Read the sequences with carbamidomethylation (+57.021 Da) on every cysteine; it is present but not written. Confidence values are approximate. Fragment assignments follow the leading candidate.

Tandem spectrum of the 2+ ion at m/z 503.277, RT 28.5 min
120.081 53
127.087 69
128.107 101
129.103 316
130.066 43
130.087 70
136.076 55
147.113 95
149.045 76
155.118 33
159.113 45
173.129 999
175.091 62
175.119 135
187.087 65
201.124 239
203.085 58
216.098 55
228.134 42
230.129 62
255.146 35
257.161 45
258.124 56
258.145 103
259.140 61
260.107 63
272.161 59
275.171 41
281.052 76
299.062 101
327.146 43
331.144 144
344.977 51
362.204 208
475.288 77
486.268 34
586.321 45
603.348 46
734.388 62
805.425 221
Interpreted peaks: 129.103: y1-H2O, 130.087: y1-NH3, 147.113: y1, 173.129: a2, 175.091: AM-CO internal, 201.124: b2, 203.085: AM internal, 216.098: SQ internal, 257.161: y2-H2O, 258.145: y2-NH3, 260.107: MQ internal, 272.161: b3, 275.171: y2, 331.144: AMQ internal, 362.204: y3, 475.288: y4, 586.321: y5-NH3, 603.348: y5, 734.388: y6, 805.425: y7
Call: TVAMQISQK
Match probability: 99%
Modifications: none | Calculated monoisotopic mass: 1004.5325 Da | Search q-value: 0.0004 | Taxon: Mus musculus | Order not fixed by the main ion series: T1-V2

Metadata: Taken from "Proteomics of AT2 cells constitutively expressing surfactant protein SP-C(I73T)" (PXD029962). Species: Mus musculus. Sample conditions: strain: C57BL/6J; material: isolated lung alveolar type 2 cells; genotype: wild type (WT/CreERT). The proteins were cleaved with trypsin. The peptide ions were fragmented by HCD; the mass spectrometer was Q Exactive HF.